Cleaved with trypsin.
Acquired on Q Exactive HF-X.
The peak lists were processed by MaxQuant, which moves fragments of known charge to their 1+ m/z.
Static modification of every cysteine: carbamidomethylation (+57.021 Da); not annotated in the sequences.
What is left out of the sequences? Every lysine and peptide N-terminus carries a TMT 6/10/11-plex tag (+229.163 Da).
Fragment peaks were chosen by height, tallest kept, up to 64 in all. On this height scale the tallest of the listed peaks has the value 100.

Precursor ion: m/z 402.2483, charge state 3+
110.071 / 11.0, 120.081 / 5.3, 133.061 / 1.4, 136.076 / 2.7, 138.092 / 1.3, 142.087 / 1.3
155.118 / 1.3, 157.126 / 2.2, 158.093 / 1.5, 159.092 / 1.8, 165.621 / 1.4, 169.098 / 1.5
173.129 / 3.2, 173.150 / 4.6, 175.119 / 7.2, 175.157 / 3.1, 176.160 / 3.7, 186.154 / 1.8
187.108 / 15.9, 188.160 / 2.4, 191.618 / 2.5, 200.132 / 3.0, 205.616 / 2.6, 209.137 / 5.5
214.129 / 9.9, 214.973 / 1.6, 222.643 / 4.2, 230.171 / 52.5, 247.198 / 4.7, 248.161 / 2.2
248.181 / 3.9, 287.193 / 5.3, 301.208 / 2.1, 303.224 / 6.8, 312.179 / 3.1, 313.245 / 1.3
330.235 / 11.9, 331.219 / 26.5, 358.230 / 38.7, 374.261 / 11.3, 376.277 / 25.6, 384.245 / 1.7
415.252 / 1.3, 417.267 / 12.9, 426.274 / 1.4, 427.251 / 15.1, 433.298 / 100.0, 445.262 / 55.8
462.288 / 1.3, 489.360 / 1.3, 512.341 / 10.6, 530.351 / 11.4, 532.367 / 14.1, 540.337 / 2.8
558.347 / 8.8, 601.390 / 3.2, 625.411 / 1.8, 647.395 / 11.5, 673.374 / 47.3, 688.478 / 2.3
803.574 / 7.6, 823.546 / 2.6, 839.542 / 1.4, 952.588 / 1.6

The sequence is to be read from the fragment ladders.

The uncharged mass of the precursor at m/z 402.2483 (3+) is 1203.723 Da.

Take water plus a proton (19.018) as the start and read the y series from the C-terminus:
y1 376.277: +357.259 = K(+229.16)
y2 433.298: +57.021 = G
y3 532.367: +99.069 = V
y4 647.395: +115.028 = D
Subtracting the last y ion from MH+: 557.34 = unidentified residues

Reading from the N-terminal end, the b series starts at a proton (1.007):
b1 358.230: +357.223 = Q with the terminal +229.16
b2 445.262: +87.032 = S
b3 558.347: +113.085 = L/I
b4 673.374: +115.027 = D
Whole peptide (MH+, less water) minus the last b ion: 513.35 = tentatively K(+229.16) + R, order unknown

Matched peptide: QSIDVGK. Calculated mass: 1203.723 Da. The steps do not tell L from I, so the letters chosen there are not shown by the ladders.

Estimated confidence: 0.99
Fragment matches:
230.171  cleaved tag
330.235  a1
358.230  b1
376.277  y1
415.252  y6-H2O 2+
417.267  a2
427.251  b2-H2O
433.298  y2
445.262  b2
530.351  a3
532.367  y3
540.337  b3-H2O
558.347  b3
647.395  y4
673.374  b4